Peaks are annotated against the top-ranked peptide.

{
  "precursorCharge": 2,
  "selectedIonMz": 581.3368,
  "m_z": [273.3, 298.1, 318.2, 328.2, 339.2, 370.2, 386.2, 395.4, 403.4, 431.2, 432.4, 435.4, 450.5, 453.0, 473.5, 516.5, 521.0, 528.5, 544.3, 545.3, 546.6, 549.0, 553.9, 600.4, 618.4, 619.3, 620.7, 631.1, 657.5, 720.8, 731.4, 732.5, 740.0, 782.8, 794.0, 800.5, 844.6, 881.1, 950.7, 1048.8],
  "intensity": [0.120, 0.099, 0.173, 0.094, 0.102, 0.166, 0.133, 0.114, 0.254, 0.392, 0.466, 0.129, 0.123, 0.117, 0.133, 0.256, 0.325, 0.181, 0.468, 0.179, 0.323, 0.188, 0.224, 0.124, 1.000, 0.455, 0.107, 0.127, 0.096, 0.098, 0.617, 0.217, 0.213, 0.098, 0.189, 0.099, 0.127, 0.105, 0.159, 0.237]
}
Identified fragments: y_4 = 432.4; y_5 +W = 618.4; y_6 +I = 731.4; y_7 +L = 844.6; y_9 +GF = 1048.8; b_3 +IGF = 318.2; b_4 +L = 431.2; b_5 +I = 544.3; y_5-H2O = 600.4; a_4 = 403.4; b_5 M+1 = 545.3; y_5 M+1 = 619.3; y_6 M+1 = 732.5
Top hit: IGFLIWPSTK
How sure: 0.99
Other possibilities: -
Calculated mass: 1160.6594 Da
Mass error: -0.3 ppm
Intensity explained: 53%
Bond coverage: 5 of 9
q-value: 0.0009
Observed mass: 1160.659 Da
Order taken from the database: G2-F3, P7-K10

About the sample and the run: The proteins had been digested by trypsin. For these measurements the instrument was LTQ Orbitrap Velos. Fragment m/z values are accurate only to about 0.5.